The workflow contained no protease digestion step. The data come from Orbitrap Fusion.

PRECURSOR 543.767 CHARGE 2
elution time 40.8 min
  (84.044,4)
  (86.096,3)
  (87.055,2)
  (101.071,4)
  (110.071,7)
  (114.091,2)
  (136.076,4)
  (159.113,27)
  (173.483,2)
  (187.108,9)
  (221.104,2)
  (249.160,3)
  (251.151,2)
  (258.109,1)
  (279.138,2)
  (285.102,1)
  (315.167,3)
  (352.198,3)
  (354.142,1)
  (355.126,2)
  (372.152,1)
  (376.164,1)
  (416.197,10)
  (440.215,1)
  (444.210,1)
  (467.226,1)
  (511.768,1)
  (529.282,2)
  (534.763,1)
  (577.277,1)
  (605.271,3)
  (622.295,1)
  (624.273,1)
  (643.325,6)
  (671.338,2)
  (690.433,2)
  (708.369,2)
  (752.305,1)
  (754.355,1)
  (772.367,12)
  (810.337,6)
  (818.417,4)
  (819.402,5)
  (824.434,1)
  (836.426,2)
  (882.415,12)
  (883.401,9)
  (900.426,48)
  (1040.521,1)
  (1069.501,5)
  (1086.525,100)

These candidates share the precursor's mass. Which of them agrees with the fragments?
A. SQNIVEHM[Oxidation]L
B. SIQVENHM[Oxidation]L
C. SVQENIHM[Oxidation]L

Final answer: C, SVQENIHM[Oxidation]L. Matched b and y ions by option: 3 for A, 3 for B and 10 for C.

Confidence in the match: 99%
What each peak is:
  1086.525 precursor
  900.426 y7
  159.113 a2
  882.415 y7-18
  772.367 y6
  416.197 y3
  187.108 b2
  883.401 y7-17
  110.071 immonium H
  643.325 y5
  101.071 immonium Q
  84.044 immonium E-18
  352.198 y3-64
  315.167 b3
  86.096 immonium L/I
  708.369 y6-64
  671.338 b6
  114.091 y1-18
  836.426 y7-64
  529.282 y4
  251.151 int IH
  279.138 y2
  87.055 immonium N
  258.109 int QE
  354.142 int QEN-18
  754.355 y6-18
  285.102 int HM[Oxidation]
  444.210 b4
  534.763 precursor-18^2
  372.152 int QEN
  511.768 precursor-64^2